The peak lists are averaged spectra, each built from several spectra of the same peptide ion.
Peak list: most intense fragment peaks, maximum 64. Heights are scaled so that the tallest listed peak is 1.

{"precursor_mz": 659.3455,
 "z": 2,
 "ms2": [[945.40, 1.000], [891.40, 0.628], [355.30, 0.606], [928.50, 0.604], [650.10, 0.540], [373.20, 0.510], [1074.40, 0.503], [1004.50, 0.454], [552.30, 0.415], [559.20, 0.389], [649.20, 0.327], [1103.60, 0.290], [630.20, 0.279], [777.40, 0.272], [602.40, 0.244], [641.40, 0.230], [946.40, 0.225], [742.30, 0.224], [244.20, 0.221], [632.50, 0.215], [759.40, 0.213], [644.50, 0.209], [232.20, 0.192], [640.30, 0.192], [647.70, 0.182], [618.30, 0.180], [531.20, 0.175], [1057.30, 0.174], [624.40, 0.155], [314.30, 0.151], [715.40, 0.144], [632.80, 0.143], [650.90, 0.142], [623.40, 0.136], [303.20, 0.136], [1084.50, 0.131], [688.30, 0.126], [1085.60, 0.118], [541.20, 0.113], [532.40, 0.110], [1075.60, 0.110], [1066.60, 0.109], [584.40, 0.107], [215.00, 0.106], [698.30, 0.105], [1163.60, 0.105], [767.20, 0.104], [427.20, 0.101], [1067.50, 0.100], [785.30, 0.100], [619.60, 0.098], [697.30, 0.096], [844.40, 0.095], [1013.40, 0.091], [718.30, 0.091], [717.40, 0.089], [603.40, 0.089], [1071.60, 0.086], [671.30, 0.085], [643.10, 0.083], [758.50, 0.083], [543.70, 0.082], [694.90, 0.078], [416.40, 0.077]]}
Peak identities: b(8) = 945.40, y(7) = 891.40, prec-H2O 2+ = 650.10, y(3) = 373.20, b(9) = 1074.40, y(8) = 1004.50, y(9) 2+ = 552.30, y(4) = 559.20, y(9) = 1103.60, y(5) = 630.20, y(6) = 777.40, b(8) M+1 = 946.40, b(7)-NH3 = 742.30, y(2) = 244.20, b(7) = 759.40, b(3) = 314.30, b(6) = 688.30, b(5) = 541.20, b(9) M+1 = 1075.60, b(2) = 215.00, b(4) = 427.20, b(6)-NH3 = 671.30
Suggested sequence: DVVLNFAWEPK, 99%
Modified residues: none
Chemical formula: C63H92N14O17
Calculated mass: 1316.6765 Da
Backbone bonds with an ion: 8 of 10
Organism: Schizosaccharomyces pombe
Residues whose order the peaks leave open: D1-V2, P10-K11

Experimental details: The specimen is from Schizosaccharomyces pombe. Ions fragmented via CID. Fragment tolerance: 0.5 m/z.